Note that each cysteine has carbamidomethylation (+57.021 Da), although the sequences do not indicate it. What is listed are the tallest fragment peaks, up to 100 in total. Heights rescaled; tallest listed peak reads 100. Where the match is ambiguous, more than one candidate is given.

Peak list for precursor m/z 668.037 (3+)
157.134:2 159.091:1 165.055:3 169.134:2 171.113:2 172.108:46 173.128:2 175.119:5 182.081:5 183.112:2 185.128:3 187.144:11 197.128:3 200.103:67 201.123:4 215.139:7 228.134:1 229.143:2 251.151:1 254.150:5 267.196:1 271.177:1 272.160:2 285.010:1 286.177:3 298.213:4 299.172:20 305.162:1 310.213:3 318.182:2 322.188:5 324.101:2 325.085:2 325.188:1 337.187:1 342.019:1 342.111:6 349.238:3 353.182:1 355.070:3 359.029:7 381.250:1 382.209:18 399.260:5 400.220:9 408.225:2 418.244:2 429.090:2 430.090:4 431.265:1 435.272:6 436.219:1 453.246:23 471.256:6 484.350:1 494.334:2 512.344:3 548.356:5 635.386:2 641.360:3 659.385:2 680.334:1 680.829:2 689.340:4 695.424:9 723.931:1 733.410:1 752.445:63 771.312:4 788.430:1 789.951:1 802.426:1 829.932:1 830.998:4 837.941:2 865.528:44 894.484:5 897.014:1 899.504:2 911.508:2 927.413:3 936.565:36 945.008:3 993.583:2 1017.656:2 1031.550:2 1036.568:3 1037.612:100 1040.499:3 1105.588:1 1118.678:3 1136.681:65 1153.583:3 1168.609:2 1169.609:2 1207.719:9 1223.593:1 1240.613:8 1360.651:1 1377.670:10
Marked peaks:
y1 +Y	182.081
y2 +C	342.111
y6	771.312
y7 +R	927.413
y8 +L	1040.499
y9 +L	1153.583
y10 +S	1240.613
y11 +H	1377.670
y11²⁺	689.340
y13²⁺ +LI	802.426
y14²⁺ +A	837.941
y15²⁺ +L	894.484
y16²⁺ +T	945.008
b2 +LT	215.139
b4 +LA	399.260
b5 +L	512.344
b15²⁺	830.998
y2-H2O	324.101
y10-NH3	1223.593
y11-NH3	1360.651
y11-H2O²⁺	680.334
y11-NH3²⁺	680.829
b2-H2O	197.128
b3-H2O	310.213
b4-H2O	381.250
b5-H2O	494.334
a2	187.144
a5	484.350
Call: LTLALIHSLLRPFGQCY [90%]
PTMs: only the fixed ones
Theoretical neutral mass: 2001.0870 Da
Share of listed intensity explained: 14%
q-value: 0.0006
Protein's organism: Drosophila melanogaster
Observed mass: 2001.089 Da
Specificity: one end was not made by the enzyme
Residues whose order the peaks leave open: P12-Q15

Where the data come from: The sample comes from Drosophila melanogaster. Recorded for this sample: material: ovary; genotype: transgenic Zucchini-TurboID; treatment: bait: Zucchini-TurboID; extract: streptavidin-enriched biotinylated peptides. Protease for the digest: trypsin. Instrument: Orbitrap Eclipse; fragmentation: HCD.